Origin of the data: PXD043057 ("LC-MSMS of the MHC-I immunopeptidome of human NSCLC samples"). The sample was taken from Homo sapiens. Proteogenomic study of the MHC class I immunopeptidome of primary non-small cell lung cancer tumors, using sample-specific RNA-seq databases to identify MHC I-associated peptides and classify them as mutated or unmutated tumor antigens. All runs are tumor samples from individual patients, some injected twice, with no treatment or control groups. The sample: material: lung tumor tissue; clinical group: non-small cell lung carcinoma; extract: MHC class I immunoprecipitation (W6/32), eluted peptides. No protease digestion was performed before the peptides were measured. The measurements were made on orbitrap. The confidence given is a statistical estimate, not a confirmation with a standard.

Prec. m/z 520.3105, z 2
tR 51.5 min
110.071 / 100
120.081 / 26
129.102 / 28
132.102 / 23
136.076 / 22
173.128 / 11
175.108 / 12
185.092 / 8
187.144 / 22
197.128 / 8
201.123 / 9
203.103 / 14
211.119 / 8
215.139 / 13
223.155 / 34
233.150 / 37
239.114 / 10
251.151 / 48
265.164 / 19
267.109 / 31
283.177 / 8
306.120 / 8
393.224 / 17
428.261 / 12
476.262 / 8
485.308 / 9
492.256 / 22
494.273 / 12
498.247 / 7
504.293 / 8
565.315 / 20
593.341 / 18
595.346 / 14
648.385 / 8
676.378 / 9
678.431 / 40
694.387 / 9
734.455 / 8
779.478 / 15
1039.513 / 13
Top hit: HLKDVLTTI
Confidence in the match: medium, 80%
Next best: HLKDVTLTI - very low, 20%
Two adjacent residues could be the other way round.
Precursor neutral mass: 1038.606 Da
Ion assignments (first sequence): 110.071 [Imm-H], 132.102 [y1], 215.139 [y2-H2O], 223.155 [a2], 233.150 [y2], 251.151 [b2], 476.262 [b4-H2O], 494.273 [b4], 593.341 [b5]